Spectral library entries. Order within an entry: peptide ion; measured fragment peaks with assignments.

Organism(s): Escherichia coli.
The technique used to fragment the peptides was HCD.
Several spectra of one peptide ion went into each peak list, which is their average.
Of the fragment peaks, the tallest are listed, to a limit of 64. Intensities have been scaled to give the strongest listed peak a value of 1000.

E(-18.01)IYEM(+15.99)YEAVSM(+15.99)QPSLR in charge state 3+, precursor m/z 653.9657
[1088.5941,47] [989.5278,49] [988.5365,71] [975.4964,74] [933.4803,65][y8] [917.4850,116]
[836.4219,47] [834.4146,110][y7] [818.4183,537] [806.4465,57] [801.4072,61] [770.4129,100][y7-CH4SO]
[747.3815,47][y6] [731.3836,171] [683.3820,55][y6-CH4SO] [619.3556,47] [600.3466,326][y5] [583.3257,82][y5-NH3]
[582.3354,57][y5-H2O] [549.2197,87] [517.2313,54][b4] [502.7850,49] [495.1918,64] [472.2880,1000][y4]
[455.2623,120][y4-NH3] [424.1530,130] [420.1755,59] [402.1654,53] [375.2346,79][y3] [364.1508,118][internal YEA]
[307.0927,236] [295.1111,61] [293.1131,300] [291.6727,56][y5-H2O^2+] [271.1765,48][y2-NH3] [267.1174,65]
[265.1189,52] [261.0898,53] [260.1969,58] [260.1063,66] [243.1340,92] [233.1651,69]
[231.0967,244] [229.1182,73] [225.1235,116][b2] [221.1286,61] [219.1131,96] [219.0801,56]
[215.1388,419] [213.0869,47] [201.1228,154] [199.1804,74] [197.1284,265][a2] [191.1176,80]
[191.0845,107] [185.1644,103] [185.0920,67] [178.0493,170] [175.1188,212][y1] [169.1332,69]
[150.0544,45] [147.1127,84] [143.0814,94] [136.0758,390][imm(Y)]
Estimated confidence: almost certain, 99%